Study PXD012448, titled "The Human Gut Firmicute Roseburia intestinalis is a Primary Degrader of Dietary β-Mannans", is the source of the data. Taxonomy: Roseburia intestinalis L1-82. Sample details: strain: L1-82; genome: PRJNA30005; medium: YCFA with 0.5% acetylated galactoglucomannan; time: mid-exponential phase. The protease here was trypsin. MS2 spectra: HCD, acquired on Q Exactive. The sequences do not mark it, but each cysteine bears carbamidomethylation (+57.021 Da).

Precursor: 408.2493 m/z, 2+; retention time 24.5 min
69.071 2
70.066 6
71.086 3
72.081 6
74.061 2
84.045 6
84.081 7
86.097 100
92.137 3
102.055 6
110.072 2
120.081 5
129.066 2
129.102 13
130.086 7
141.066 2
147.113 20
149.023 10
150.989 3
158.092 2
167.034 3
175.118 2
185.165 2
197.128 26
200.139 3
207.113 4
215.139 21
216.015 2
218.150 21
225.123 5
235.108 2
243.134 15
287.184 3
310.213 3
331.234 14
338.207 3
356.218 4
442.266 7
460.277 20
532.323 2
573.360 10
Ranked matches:
  ELIELAK, 0.98
Elemental formula: C37H66N8O12; Calculated monoisotopic mass: 814.4800 Da; Error: +4.9 ppm; Share of listed intensity explained: 75%
Interpreted peaks:
| m/z | ion |
|---|---|
| 84.05 | immonium E-H2O |
| 84.08 | immonium K-NH3 |
| 86.10 | immonium L/I |
| 102.06 | a1 |
| 129.10 | y1-H2O |
| 130.09 | y1-NH3 |
| 147.11 | y1 |
| 200.14 | y2-H2O |
| 215.14 | a2 |
| 218.15 | y2 |
| 225.12 | b2-H2O |
| 243.13 | b2 |
| 287.18 | y5^2 |
| 331.23 | y3 |
| 338.21 | b3-H2O |
| 356.22 | b3 |
| 442.27 | y4-H2O |
| 460.28 | y4 |
| 573.36 | y5 |